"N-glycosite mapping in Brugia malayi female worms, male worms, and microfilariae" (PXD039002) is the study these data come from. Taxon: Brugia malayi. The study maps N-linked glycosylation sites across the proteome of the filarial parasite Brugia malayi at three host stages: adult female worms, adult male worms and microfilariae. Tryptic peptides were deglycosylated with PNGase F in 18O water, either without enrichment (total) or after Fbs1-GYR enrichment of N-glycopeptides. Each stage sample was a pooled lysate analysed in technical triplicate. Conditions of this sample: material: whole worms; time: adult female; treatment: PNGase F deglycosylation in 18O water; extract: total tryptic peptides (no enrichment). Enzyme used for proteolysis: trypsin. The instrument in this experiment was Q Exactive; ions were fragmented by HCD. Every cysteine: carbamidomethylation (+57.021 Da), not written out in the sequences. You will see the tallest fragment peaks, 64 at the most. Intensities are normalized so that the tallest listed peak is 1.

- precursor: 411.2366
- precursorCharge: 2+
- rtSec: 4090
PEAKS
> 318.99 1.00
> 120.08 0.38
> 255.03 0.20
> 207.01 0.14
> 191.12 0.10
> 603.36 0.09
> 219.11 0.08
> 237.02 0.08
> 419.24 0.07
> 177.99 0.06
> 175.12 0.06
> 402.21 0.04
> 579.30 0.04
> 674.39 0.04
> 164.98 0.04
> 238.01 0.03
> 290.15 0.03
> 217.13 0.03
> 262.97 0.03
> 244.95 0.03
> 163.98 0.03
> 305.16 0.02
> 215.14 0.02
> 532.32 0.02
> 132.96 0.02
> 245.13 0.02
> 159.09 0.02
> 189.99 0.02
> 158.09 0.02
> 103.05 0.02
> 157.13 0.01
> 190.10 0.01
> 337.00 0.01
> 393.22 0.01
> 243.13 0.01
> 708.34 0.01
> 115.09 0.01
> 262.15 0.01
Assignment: FAALPFR, probability 99%
Mods: none | Error: -1.1 ppm | Share of listed intensity explained: 33% | Cleavages seen: 5 of 6 | Taxon: Brugia malayi
Annotation:
m/z 120.08: immonium F
m/z 158.09: y1-NH3
m/z 175.12: y1
m/z 191.12: a2
m/z 219.11: b2
m/z 262.15: a3
m/z 290.15: b3
m/z 305.16: y2-NH3
m/z 402.21: y3-NH3
m/z 419.24: y3
m/z 532.32: y4
m/z 603.36: y5
m/z 674.39: y6